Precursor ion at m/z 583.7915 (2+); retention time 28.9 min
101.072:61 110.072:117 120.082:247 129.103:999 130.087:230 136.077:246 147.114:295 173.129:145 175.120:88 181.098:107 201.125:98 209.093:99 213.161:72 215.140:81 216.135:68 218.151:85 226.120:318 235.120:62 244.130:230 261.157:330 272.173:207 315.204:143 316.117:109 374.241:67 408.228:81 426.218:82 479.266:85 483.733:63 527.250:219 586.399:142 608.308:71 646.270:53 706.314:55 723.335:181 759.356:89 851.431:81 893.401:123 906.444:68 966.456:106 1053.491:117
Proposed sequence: LSDKDEAFNK - confident
Elemental formula: C50H79N13O19 | Precursor mass error: +5.9 ppm | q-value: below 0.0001 | Protein: Translation elongation factor EF1B gamma (CAM1, A0A1D8PKC3) | Protein positions: 30-39 | Protein's organism: Candida albicans | Precursor neutral mass: 1165.568 Da | Order not fixed by the main ion series: none
What each peak is: imm(F) (120.082), y1-H2O (129.103), y1-NH3 (130.087), y1 (147.114), a2 (173.129), b2 (201.125), y2-NH3 (244.130), y2 (261.157), internal DEA (316.117), y3 (408.228), y7++ (426.218), y4 (479.266), y8++ (483.733), y9++ (527.250), y5 (608.308), y6-NH3 (706.314), y6 (723.335), b7 (759.356), y7 (851.431), y8 (966.456), y9 (1053.491)

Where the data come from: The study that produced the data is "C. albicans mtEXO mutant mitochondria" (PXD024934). This sample is of Candida albicans origin. The sample: material: isolated mitochondria; extract: FASP trypsin digest. The digest was prepared with trypsin. Setup: LTQ Orbitrap Elite, HCD.